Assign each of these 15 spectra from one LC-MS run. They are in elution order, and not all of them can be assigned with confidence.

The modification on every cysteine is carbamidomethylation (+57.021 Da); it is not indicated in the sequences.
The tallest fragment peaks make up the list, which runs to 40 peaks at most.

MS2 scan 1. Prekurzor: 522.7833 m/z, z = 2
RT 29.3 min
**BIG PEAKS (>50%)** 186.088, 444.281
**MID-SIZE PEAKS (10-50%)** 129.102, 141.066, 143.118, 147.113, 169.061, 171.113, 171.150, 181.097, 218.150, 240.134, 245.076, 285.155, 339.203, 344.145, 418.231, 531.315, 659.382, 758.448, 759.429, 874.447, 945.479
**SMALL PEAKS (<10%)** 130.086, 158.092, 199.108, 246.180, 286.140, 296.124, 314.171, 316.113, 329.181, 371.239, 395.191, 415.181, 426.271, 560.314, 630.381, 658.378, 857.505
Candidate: none found

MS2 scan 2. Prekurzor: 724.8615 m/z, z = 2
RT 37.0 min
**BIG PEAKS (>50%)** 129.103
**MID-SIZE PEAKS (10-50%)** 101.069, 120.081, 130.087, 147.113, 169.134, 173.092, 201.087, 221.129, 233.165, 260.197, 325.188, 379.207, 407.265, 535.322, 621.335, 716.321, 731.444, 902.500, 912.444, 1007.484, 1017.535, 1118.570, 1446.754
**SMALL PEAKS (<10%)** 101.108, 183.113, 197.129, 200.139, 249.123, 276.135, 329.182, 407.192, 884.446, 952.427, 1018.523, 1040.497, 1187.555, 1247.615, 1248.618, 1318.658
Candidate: no peptide assigned

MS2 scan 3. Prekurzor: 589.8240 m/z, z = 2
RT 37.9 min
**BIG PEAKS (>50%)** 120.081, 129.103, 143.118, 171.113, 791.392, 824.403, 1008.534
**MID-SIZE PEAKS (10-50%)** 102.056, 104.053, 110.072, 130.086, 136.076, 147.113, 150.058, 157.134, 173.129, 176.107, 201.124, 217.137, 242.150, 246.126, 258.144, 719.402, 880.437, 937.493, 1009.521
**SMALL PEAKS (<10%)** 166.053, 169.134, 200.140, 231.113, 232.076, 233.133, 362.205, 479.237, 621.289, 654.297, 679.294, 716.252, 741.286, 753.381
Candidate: AVAIAVEDIQK and a sodium ion in place of a proton (+21.982 Da), position not fixed by the fragments
Assignment confidence: 90%
Protein match: Chaperonin GroEL (groEL, S5ZQ70)
Assignments: [(143.118, "a2"), (129.103, "y1-H2O"), (171.113, "b2"), (1008.534, "y9"), (791.392, "b8"), (147.113, "y1"), (242.150, "b3"), (130.086, "y1-NH3"), (937.493, "y8"), (258.144, "y2-NH3"), (753.381, "y6")]

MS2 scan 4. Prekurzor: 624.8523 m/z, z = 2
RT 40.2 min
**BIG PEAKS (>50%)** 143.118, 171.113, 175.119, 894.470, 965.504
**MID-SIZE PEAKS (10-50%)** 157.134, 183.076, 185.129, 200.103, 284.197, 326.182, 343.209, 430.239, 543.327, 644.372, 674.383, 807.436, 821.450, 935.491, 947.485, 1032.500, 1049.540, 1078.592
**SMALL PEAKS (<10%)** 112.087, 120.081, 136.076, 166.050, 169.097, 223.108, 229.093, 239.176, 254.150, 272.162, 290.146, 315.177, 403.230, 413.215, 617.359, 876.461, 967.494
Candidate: AVIASYTLSPAR
Assignment confidence: 99%
Chemical formula: C56H93N15O17
Error: +2.1 ppm
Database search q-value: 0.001
Protein match: Family 1 extracellular solute-binding protein (TPE_2451, S5ZWW4)
Order not fixed by the main ion series: A1-V2, P10-A11
Assignments: [(965.504, "y9"), (894.470, "y8"), (171.113, "b2"), (143.118, "a2"), (175.119, "y1"), (644.372, "y6"), (1078.592, "y10"), (807.436, "y7"), (284.197, "b3"), (326.182, "y3-NH3"), (430.239, "y4"), (543.327, "y5"), (343.209, "y3"), (185.129, "internal IA"), (947.485, "y9-H2O"), (157.134, "internal IA-CO"), (254.150, "internal IAS-H2O"), (413.215, "y4-NH3"), (136.076, "immonium Y"), (272.162, "internal IAS"), (876.461, "y8-H2O"), (112.087, "immonium R-NH3"), (169.097, "internal PA")]

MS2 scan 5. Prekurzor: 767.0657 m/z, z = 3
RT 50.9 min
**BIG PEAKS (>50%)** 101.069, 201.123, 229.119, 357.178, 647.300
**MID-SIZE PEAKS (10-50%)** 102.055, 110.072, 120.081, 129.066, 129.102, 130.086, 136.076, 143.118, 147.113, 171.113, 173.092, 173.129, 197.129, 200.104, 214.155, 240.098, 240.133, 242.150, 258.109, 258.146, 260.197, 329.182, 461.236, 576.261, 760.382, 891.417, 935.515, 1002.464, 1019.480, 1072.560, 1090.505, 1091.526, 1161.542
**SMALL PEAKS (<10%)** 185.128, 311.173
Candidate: VEQIEATAANAQHAADAFTVLK selected as M+1
Assignment confidence: 90%
Chemical formula: C100H160N28O34
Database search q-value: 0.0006
Protein match: Methyl-accepting chemotaxis protein (TPE_2659, S6A577)
Order not fixed by the main ion series: V1-E2, I4-Q12, A14-V20
Assignments: [(201.123, "a2"), (357.178, "b3"), (229.119, "b2"), (147.113, "y1"), (260.197, "y2"), (120.081, "immonium F"), (129.102, "y1-H2O"), (102.055, "immonium E"), (258.109, "internal AAD"), (935.515, "y9"), (329.182, "a3"), (1091.526, "y21-NH3++"), (130.086, "y1-NH3"), (1072.560, "y10"), (110.072, "immonium H")]

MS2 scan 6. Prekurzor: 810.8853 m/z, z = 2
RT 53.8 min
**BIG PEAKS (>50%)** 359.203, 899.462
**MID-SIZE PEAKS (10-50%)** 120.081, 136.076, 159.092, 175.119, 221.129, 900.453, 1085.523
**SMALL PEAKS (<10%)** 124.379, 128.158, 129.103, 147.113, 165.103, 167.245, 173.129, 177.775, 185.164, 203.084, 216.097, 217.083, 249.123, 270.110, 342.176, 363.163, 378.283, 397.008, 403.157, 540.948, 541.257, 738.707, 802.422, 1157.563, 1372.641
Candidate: unidentified

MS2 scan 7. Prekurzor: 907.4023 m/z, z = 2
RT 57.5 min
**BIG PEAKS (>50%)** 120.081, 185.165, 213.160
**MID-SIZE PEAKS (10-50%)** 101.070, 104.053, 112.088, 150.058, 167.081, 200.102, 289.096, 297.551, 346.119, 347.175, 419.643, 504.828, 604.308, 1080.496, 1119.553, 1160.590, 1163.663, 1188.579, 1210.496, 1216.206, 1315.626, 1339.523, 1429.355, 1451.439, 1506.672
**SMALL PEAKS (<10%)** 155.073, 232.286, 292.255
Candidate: VLFDEEDRLAGCQMM
Assignment confidence: 85%
Not ruled out: something else 15%
Chemical formula: C75H120N20O26S3
Error: +3.1 ppm
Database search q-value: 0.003
Protein match: Dihydrolipoyl dehydrogenase (lpdA, S5ZZX2)
Order not fixed by the main ion series: V1-L2, F3-D4, E6-A10, G11-M14
Assignments: [(185.165, "a2"), (213.160, "b2"), (120.081, "immonium F"), (101.070, "immonium Q"), (104.053, "immonium M"), (1160.590, "a10"), (1188.579, "b10"), (1210.496, "y10"), (1339.523, "y11"), (150.058, "y1"), (604.308, "b5"), (289.096, "internal CQ"), (346.119, "internal GCQ"), (112.088, "immonium R-NH3")]

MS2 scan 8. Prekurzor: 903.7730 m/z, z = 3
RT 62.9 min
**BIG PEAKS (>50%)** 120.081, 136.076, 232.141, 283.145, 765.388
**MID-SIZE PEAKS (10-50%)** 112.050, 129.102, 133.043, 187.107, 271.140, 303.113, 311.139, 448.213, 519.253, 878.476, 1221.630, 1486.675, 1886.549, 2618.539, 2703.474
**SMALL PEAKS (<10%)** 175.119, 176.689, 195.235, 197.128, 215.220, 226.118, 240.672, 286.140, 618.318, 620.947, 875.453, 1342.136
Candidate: YFMNGVYIENKEDNLIFVATDGR selected as M+1
Assignment confidence: 40%
Not ruled out: YFMNGVYIENKEDN[Deamidated]LIFVATDGR 30%; YFMN[Deamidated]GVYIENKEDNLIFVATDGR 15%; something else 15%
The extra dalton could be deamidation or an isotope peak.
Protein match: Beta sliding clamp (dnaN, S5ZL25)
Assignments (first sequence): [(136.076, "immonium Y"), (765.388, "y7"), (120.081, "immonium F"), (283.145, "a2"), (232.141, "y2"), (311.139, "b2"), (878.476, "y8"), (448.213, "y4"), (271.140, "internal NGV"), (519.253, "y5"), (303.113, "internal MNG"), (618.318, "y6"), (175.119, "y1")]

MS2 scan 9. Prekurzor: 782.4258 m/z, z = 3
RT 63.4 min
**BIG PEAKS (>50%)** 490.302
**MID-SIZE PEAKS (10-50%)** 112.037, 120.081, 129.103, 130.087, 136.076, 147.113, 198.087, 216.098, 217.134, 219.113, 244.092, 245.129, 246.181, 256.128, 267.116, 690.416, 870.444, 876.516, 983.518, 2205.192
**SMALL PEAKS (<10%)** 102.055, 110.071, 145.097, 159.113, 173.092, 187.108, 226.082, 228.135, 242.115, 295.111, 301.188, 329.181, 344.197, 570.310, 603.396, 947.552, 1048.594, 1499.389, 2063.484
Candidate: GSALISHGFLNEATASVSLPFVK
Assignment confidence: 99%
Chemical formula: C107H169N27O32
Error: +5.5 ppm
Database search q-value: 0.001
Protein match: Major outer sheath protein (TPE_2758, S5ZXI9)
Order not fixed by the main ion series: G1-A3, I5-F9, N11-A13, S16-V17, S18-L19, P20-F21
Assignments: [(490.302, "y4"), (245.129, "internal PF"), (690.416, "y6"), (246.181, "y2"), (198.087, "b3-H2O"), (120.081, "immonium F"), (983.518, "b10"), (216.098, "b3"), (129.103, "y1-H2O"), (147.113, "y1"), (870.444, "b9"), (876.516, "y8"), (244.092, "internal NE"), (130.087, "y1-NH3"), (217.134, "internal PF-CO"), (344.197, "internal PFV"), (102.055, "immonium E"), (110.071, "immonium H"), (1048.594, "y10"), (159.113, "internal SV-CO"), (187.108, "internal SV"), (301.188, "a4"), (947.552, "y9"), (228.135, "internal LN"), (173.092, "internal AT"), (226.082, "internal NE-H2O"), (329.181, "b4"), (145.097, "internal AT-CO")]

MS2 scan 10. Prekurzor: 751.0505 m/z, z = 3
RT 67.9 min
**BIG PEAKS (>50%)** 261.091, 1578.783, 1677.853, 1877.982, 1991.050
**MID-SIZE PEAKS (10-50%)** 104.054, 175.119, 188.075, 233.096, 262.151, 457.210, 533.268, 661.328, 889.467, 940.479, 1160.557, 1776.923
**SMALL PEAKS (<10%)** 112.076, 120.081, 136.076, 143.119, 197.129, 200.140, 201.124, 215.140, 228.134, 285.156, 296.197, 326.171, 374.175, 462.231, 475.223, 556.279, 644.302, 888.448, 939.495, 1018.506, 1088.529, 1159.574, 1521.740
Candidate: unassigned

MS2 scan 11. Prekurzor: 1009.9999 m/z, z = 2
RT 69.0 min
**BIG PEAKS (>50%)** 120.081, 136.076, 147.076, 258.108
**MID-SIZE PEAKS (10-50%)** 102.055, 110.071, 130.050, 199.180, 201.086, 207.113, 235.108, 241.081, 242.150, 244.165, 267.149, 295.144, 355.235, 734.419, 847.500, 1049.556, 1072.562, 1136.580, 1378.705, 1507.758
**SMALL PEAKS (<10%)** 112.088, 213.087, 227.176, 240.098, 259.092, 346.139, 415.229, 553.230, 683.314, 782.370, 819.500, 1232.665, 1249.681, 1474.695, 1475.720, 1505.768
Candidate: LIDTAENFYGLVFCQTK
Assignment confidence: 30%
Not ruled out: something else 70%
Assignments: [(120.081, "immonium F"), (136.076, "immonium Y"), (199.180, "a2"), (102.055, "immonium E"), (227.176, "b2"), (683.314, "y5")]

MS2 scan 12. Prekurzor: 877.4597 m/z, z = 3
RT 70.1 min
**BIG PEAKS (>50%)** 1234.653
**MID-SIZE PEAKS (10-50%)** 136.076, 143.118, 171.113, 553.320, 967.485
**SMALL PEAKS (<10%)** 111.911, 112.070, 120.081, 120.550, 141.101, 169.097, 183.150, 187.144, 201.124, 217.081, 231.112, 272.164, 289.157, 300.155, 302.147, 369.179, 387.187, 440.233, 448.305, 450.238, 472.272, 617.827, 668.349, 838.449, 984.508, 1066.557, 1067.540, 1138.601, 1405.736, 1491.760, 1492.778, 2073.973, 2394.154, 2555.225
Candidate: no peptide assigned

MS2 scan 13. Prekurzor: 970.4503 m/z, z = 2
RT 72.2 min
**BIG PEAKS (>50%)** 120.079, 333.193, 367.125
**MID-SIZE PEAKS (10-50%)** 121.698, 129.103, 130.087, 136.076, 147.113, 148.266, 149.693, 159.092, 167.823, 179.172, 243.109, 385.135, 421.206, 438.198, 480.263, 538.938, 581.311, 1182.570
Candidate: QN[Deamidated]GTVEQGYFSFTFWK
Assignment confidence: 80%
Not ruled out: something else 20%
Assignments: [(120.079, "immonium F"), (333.193, "y2"), (130.087, "y1-NH3"), (1182.570, "y9"), (159.092, "immonium W"), (581.311, "y4"), (136.076, "immonium Y"), (147.113, "y1"), (385.135, "b4-NH3"), (480.263, "y3"), (129.103, "y1-H2O")]

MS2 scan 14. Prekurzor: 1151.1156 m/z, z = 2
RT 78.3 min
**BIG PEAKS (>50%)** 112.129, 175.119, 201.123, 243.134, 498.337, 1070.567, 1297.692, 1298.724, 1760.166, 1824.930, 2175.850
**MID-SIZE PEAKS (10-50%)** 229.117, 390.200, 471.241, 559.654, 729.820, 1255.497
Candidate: DILEFANTVNLNSIEEPILR selected as M+1
Assignment confidence: 90%
Chemical formula: C102H166N26O34
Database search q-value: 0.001
Protein match: UPF0597 protein TPE_1429 (TPE_1429, S6A8J2)
Order not fixed by the main ion series: D1-I2, L3-E4, F5-V9, N10-L11, N12-E16, P17-L19
Assignments: [(1297.692, "y11"), (201.123, "a2"), (243.134, "internal LE"), (498.337, "y4"), (175.119, "y1"), (1070.567, "y9"), (229.117, "b2"), (390.200, "internal LEF"), (471.241, "b4")]

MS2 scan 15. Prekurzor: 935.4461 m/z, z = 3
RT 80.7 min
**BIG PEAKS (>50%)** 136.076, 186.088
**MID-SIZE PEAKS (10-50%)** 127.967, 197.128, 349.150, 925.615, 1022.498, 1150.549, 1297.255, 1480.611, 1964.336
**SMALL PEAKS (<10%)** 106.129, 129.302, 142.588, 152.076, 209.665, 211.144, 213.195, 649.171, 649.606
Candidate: ANYVDEVDTELLYQGAMEGMLNSLK selected as M+1
Assignment confidence: 60%
Not ruled out: something else 40%
Assignments: [(136.076, "immonium Y"), (186.088, "b2"), (1150.549, "y11"), (1022.498, "y9"), (349.150, "b3")]

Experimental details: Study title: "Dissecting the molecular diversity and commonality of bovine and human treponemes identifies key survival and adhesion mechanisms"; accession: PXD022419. Experimental condition: organism: Treponema pedis; material: cell pellet. Digestion of the proteins employed trypsin. The data come from Q Exactive.